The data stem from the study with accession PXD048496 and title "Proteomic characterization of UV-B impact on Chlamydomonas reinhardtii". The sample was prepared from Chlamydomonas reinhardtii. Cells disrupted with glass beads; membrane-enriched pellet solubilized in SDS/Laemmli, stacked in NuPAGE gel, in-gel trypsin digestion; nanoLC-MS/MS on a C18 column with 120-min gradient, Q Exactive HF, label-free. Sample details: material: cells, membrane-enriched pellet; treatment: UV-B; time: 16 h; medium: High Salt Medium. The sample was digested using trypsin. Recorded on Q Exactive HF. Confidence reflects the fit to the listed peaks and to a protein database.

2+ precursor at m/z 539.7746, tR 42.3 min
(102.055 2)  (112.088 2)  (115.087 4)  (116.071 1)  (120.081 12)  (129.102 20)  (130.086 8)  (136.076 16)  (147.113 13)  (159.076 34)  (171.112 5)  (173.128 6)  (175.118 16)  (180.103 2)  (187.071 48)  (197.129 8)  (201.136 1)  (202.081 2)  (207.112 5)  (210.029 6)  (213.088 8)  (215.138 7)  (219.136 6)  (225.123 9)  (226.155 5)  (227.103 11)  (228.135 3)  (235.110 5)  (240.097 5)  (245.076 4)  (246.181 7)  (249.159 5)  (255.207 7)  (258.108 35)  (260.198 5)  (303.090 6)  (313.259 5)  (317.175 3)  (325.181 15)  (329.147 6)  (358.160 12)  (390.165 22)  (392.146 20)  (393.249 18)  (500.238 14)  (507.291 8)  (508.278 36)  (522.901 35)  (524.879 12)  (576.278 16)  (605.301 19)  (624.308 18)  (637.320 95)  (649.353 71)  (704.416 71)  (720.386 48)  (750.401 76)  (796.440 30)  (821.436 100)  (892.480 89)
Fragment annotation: 821.44 (y7); 637.32 (y5); 892.48 (y8); 750.40 (y6); 187.07 (b2); 508.28 (y4); 258.11 (b3); 159.08 (a2); 129.10 (y1-H2O); 392.15 (EDF internal); 393.25 (y3); 147.11 (y1); 120.08 (F immonium); 358.16 (IED internal); 130.09 (y1-NH3); 246.18 (y2); 329.15 (b4); 240.10 (b3-H2O); 245.08 (ED internal); 102.06 (E immonium)
Suggested sequence: DAAAIEDFVK [99%]
Chemical formula: C48H75N11O17
Monoisotopic mass: 1077.5342 Da
Precursor mass error: +0.4 ppm
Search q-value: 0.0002
From protein: phosphoribosylaminoimidazole carboxylase (CHLRE_12g503300v5, A8IJJ8)
Location: 126-135
Organism: Chlamydomonas reinhardtii
Observed mass: 1077.535 Da
Residues whose order the peaks leave open: D1-A2